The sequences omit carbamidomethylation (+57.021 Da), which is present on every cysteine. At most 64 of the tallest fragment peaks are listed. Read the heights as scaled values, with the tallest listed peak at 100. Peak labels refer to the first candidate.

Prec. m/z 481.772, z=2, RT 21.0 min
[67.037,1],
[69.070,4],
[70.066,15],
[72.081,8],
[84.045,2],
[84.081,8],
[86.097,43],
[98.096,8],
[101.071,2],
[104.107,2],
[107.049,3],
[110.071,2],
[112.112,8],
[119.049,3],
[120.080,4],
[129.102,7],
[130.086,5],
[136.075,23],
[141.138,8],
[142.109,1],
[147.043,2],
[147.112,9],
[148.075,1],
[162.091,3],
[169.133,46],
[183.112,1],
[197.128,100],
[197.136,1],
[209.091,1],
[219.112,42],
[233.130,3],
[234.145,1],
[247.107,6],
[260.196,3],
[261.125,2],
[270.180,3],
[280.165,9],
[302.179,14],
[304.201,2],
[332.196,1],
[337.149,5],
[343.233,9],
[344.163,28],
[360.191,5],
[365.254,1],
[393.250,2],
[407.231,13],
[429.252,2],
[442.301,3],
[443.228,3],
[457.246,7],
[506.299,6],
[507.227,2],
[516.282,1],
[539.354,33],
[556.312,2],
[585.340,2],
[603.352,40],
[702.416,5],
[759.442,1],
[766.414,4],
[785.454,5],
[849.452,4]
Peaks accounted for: 147.112 is y1 +K | 260.196 is y2 +I | 407.231 is y3 +M(+15.99) | 506.299 is y4 +V | 603.352 is y5 +P | 302.179 is y5(2+) | 766.414 is y6 +Y | 197.128 is b2 +(+26.02)-IG | 360.191 is b3 +Y | 457.246 is b4 +P | 556.312 is b5 +V | 129.102 is y1-H2O | 130.086 is y1-NH3 | 343.233 is y3-CH4SO | 442.301 is y4-CH4SO | 539.354 is y5-CH4SO | 270.180 is y5-CH4SO(2+) | 702.416 is y6-CH4SO | 759.442 is y7-CH4SO | 112.112 is a1 | 169.133 is a2 | 332.196 is a3 | 233.130 is internal-M(+15.99)I-CO | 261.125 is internal-M(+15.99)I | 344.163 is internal-PVM(+15.99) | 507.227 is internal-YPVM(+15.99) | 70.066 is imm(P) | 72.081 is imm(V) | 84.081 is imm(K-NH3) | 86.097 is imm(L/I) | 136.075 is imm(Y)
Top hit: (+26.02)-IGYPVM(+15.99)IK - more likely than not
Observed mass: 961.529 Da

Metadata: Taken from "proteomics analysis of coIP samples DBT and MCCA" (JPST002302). Sample from Mus musculus. The sample: treatment: anti-MCCA antibody pull-down. Proteolysis: trypsin. Setup: Q Exactive, HCD.